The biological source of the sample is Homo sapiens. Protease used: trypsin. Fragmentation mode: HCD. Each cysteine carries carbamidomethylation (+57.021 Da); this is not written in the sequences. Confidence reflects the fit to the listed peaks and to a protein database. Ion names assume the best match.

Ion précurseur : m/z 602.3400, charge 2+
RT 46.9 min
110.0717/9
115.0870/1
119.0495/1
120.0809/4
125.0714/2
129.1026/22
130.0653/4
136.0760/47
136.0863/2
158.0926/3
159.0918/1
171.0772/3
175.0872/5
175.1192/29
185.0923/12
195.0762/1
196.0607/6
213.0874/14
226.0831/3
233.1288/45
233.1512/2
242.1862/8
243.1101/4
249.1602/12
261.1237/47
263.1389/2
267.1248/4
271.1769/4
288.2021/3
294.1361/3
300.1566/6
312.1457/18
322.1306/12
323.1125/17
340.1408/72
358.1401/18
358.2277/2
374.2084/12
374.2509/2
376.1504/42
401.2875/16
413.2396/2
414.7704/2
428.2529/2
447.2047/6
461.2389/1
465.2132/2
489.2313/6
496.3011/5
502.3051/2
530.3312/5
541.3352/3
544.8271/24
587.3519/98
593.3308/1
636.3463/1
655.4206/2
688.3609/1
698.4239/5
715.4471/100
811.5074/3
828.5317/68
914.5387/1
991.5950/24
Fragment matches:
y1+: 175.1192
y2+: 288.2021
y3+: 401.2875
y4+: 530.3312
y5+: 587.3519
y6+: 715.4471
y6++: 358.2277
y7+: 828.5317
y7++: 414.7704
y8+: 991.5950
y8++: 496.3011
y9++: 544.8271
b2+: 213.0874
b3+: 376.1504
b4+: 489.2313
y1-NH3+: 158.0926
y2-NH3+: 271.1769
y6-NH3+: 698.4239
y7-NH3+: 811.5074
b2-H2O+: 195.0762
b3-H2O+: 358.1401
a2+: 185.0923
a4+: 461.2389
precursor-H2O++: 593.3308
PY-CO internal: 233.1288
LK internal: 242.1862
PY internal: 261.1237
GEL internal: 300.1566
PYL internal: 374.2084
GELL internal: 413.2396
LKGE internal: 428.2529
PYLK internal: 502.3051
imm Y: 136.0760
Ranked matches:
1) DPYLKGELLR - 99%
Error: -0.4 ppm
From protein: Nuclear RNA export factor 2 (NXF2, Q9GZY0)
Residues: 452-461
Measured neutral mass: 1202.665 Da